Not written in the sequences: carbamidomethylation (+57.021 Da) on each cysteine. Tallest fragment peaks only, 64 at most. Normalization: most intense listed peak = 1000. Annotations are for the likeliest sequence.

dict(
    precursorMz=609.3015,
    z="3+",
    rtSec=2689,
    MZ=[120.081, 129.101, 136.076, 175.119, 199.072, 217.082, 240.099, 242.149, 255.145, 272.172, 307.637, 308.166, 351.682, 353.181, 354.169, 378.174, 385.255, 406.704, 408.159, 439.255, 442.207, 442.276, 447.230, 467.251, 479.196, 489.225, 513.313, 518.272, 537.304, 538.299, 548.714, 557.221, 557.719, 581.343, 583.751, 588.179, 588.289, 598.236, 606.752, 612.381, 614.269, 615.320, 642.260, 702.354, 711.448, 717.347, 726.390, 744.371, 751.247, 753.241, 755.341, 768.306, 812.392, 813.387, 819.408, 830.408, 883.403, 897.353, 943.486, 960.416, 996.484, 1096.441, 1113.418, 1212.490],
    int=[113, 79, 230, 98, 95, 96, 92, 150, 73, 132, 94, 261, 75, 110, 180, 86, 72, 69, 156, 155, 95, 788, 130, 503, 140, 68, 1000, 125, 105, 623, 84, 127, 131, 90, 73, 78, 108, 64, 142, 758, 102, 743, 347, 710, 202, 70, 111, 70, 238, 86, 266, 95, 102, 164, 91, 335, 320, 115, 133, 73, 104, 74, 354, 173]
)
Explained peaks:
  175.119 y1 +R
  447.230 y4 +GQS
  518.272 y5 +A
  615.320 y6 +P
  308.166 y6++
  702.354 y7 +S
  351.682 y7++
  830.408 y8 +Q
  943.486 y9 +I
  408.159 b3 +PYM[+15.9949]
  479.196 b4 +A
  642.260 b5 +Y
  755.341 b6 +L
  883.403 b7 +Q
  996.484 b8 +I
  812.392 y8-H2O
  813.387 y8-NH3
  406.704 y8-H2O++
  819.408 b7-CH4SO
  614.269 a5
  136.076 Y immonium
Putative IDs:
  PYM[+15.9949]AYLQIQSPAGQSR, probability 70%
  P[+15.9949]YMAYLQIQSPAGQSR, probability 30%
The peaks do not settle the modification site.
Protein: Cathepsin G (CTSG, P08311) | Residues: 33-48

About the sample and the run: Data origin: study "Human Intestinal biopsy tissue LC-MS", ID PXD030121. Source species: Homo sapiens. Sample details: material: colon biopsy tissue; clinical group: severe ulcerative colitis; treatment: none (no infliximab history). Proteins were subjected to digestion with trypsin. The instrument in this experiment was Orbitrap Exploris 480; ions were fragmented by HCD.